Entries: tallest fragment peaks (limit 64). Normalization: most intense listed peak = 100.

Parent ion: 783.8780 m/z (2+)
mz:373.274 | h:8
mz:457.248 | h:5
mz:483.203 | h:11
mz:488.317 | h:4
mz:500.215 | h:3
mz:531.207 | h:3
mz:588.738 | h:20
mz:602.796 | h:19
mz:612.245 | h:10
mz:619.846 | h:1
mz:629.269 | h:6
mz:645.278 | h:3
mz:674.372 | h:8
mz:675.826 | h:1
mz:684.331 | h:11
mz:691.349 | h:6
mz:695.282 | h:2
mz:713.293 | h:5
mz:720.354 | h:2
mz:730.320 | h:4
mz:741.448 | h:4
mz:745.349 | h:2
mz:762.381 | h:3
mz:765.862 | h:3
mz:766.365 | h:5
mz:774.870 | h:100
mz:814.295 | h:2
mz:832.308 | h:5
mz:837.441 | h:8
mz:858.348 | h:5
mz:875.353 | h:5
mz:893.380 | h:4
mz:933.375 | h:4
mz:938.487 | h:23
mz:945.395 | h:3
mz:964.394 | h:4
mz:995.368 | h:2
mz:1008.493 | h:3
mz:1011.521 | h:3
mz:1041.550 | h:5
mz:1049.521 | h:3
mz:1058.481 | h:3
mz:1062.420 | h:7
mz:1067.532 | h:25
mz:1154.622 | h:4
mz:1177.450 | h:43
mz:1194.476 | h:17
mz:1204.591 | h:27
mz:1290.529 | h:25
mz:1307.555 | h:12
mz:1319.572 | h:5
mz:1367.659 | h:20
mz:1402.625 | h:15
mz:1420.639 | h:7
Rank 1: QAYHETYGEDLLK [almost certain]
Chemical formula: C70H103N17O24
Matched intensity: 82%
Species: Arabidopsis thaliana
Measured neutral mass: 1565.741 Da
Stretches of unproven order: Q1-A2, G8-E9
Fragment assignments:
| m/z | ion |
|---|---|
| 483.203 | b4-NH3 |
| 488.317 | y4 |
| 588.738 | b10-H2O 2+ |
| 602.796 | y10 2+ |
| 612.245 | b5-NH3 |
| 629.269 | b5 |
| 645.278 | b11-H2O 2+ |
| 674.372 | y6 |
| 675.826 | y11-NH3 2+ |
| 684.331 | y11 2+ |
| 713.293 | b6-NH3 |
| 730.320 | b6 |
| 774.870 | prec-H2O 2+ |
| 837.441 | y7 |
| 893.380 | b7 |
| 933.375 | b8-NH3 |
| 938.487 | y8 |
| 1049.521 | y9-H2O |
| 1062.420 | b9-NH3 |
| 1067.532 | y9 |
| 1177.450 | b10-NH3 |
| 1194.476 | b10 |
| 1204.591 | y10 |
| 1290.529 | b11-NH3 |
| 1307.555 | b11 |
| 1367.659 | y11 |
| 1402.625 | b12-H2O |
| 1420.639 | b12 |

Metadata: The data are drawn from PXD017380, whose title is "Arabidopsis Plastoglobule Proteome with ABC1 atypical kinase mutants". Taxonomy: Arabidopsis thaliana. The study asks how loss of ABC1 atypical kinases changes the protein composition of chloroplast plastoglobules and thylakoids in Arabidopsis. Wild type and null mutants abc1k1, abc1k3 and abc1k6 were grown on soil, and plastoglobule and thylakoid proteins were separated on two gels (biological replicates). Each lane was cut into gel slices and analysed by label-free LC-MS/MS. Sample conditions: strain: Col-0; time: 2.5 weeks growth; medium: soil, 16 hour photoperiod. The proteins were cleaved with trypsin. Spectra from Q Exactive.